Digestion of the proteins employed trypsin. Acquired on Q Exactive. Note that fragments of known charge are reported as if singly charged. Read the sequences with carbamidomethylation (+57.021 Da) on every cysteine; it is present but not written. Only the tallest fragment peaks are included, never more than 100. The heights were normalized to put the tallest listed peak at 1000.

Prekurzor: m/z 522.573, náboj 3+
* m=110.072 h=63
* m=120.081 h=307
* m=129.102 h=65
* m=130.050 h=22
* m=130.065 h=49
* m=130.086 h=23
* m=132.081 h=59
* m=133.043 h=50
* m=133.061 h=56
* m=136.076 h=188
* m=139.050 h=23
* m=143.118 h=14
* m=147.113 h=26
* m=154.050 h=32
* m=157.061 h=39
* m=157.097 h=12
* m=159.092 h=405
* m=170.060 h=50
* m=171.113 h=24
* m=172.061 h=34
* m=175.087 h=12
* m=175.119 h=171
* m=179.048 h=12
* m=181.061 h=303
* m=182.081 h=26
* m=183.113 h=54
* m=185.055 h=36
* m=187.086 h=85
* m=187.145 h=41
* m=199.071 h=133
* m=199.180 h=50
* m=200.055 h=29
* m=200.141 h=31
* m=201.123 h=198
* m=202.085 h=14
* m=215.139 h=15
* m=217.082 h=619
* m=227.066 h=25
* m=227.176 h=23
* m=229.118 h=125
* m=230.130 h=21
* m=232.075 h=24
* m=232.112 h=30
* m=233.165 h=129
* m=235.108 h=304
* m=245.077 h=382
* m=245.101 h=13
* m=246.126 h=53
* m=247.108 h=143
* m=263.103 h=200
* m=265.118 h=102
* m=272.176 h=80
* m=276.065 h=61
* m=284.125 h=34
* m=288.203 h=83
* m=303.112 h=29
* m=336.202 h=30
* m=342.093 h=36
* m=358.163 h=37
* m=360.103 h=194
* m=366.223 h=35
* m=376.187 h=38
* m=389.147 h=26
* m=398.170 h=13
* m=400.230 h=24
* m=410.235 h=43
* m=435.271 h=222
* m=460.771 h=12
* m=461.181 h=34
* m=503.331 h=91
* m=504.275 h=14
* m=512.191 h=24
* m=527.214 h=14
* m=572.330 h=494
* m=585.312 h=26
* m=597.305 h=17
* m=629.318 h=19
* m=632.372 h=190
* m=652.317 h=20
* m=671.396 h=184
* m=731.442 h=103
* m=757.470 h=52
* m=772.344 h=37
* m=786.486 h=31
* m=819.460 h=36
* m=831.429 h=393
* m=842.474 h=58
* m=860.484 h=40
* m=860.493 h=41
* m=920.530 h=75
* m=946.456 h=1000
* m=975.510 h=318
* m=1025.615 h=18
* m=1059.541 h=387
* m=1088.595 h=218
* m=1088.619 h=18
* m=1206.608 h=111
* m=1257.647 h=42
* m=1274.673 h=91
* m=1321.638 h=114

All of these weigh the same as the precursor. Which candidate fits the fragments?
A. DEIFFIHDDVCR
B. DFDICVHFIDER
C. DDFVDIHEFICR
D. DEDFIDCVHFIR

Final answer: D, DEDFIDCVHFIR.

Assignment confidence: 99%
What each peak is: {"y1": 175.119, "y2": 288.203, "y3": 435.271, "y4": 572.330, "y5": 671.396, "y5++": 336.202, "y6": 831.429, "y7": 946.456, "y8": 1059.541, "y9": 1206.608, "y10": 1321.638, "b2": 245.077, "b3": 360.103, "y10-H2O++": 652.317, "b2-H2O": 227.066, "b3-H2O": 342.093, "a2": 217.082, "internal-ID-CO": 201.123, "internal-ID": 229.118, "internal-DF-CO": 235.108, "internal-DF": 263.103, "internal-DC": 276.065, "internal-DFI": 376.187, "internal-IDC": 389.147, "internal-DCVH": 512.191, "imm H": 110.072, "imm F": 120.081, "imm C(cam)": 133.043}